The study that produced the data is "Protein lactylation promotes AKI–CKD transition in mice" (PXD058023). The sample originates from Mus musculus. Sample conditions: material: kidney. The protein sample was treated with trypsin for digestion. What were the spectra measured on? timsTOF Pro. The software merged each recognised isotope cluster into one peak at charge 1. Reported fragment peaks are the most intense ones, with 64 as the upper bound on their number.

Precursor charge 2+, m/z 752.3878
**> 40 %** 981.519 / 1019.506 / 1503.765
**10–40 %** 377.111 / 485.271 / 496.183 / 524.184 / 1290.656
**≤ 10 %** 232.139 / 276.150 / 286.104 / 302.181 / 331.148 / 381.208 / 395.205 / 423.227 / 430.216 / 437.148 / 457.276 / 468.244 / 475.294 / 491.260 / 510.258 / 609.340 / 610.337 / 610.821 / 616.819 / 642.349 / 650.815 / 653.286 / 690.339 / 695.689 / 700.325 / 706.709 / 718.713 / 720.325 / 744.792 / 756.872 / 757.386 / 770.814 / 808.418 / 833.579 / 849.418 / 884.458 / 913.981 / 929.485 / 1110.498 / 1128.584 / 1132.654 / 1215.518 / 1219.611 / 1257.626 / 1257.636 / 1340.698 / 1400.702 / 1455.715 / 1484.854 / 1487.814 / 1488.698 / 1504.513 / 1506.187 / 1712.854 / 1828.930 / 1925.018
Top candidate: NVAK(+72.02)PGLVDDFEK (40%)
Fragment matches: y3 at 423.227; a4 at 457.276; b4-NH3 at 468.244; b4 at 485.271; y9^2 at 510.258; y5 at 653.286; y9 at 1019.506; y10 at 1219.611; y11 at 1290.656; precursor at 1503.765